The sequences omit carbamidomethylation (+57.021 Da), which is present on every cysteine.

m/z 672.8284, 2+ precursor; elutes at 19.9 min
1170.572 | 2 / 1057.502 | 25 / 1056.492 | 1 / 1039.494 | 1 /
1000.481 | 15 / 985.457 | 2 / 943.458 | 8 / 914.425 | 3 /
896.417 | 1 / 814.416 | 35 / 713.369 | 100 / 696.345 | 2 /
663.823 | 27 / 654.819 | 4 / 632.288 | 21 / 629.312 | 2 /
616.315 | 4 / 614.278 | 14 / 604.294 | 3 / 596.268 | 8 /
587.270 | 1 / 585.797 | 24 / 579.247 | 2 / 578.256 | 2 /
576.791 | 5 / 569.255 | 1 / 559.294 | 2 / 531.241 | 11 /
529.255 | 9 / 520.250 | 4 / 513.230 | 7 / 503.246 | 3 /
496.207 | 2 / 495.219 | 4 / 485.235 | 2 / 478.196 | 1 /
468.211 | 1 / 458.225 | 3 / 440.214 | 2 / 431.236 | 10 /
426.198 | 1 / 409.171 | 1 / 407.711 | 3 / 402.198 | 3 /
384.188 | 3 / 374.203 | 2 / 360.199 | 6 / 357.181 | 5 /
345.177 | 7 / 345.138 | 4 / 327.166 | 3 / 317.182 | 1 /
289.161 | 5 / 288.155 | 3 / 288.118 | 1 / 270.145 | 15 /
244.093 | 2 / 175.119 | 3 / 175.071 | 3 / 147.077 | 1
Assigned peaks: 147.077 [a2]; 175.071 [b2]; 175.119 [y1]; 244.093 [GGE internal]; 270.145 [b3-H2O]; 288.118 [GET internal]; 288.155 [b3]; 289.161 [y2]; 317.182 [a4]; 327.166 [b4-H2O]; 345.138 [GGET internal]; 345.177 [b4]; 360.199 [y3]; 374.203 [a5]; 384.188 [b5-H2O]; 402.198 [b5]; 407.711 [y8++]; 431.236 [y4]; 503.246 [a6]; 513.230 [b6-H2O]; 520.250 [y11-H2O++]; 529.255 [y11++]; 531.241 [b6]; 559.294 [y5]; 576.791 [y12-H2O++]; 585.797 [y12++]; 604.294 [a7]; 614.278 [b7-H2O]; 616.315 [y6]; 629.312 [y13++]; 632.288 [b7]; 663.823 [prec-H2O++]; 696.345 [y7-NH3]; 713.369 [y7]; 814.416 [y8]; 896.417 [b10-H2O]; 914.425 [b10]; 943.458 [y9]; 985.457 [b11]; 1000.481 [y10]; 1039.494 [y11-H2O]; 1056.492 [b12]; 1057.502 [y11]
Interpretation: SSLGGETPGQAANR (99%)
PTMs: none; Chemical formula: C53H89N19O22; Theoretical neutral mass: 1343.6430 Da; Explained intensity: 90%; Bond coverage: 13 of 13; Neutral mass: 1343.642 Da

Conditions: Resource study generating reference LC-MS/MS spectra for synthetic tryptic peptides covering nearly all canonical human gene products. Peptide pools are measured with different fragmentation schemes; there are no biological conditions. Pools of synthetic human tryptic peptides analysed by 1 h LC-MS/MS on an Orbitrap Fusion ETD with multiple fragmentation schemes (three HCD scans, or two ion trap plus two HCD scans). Experimental condition: run type: standard. Acquired with HCD fragmentation. The sample consists of synthetic peptides.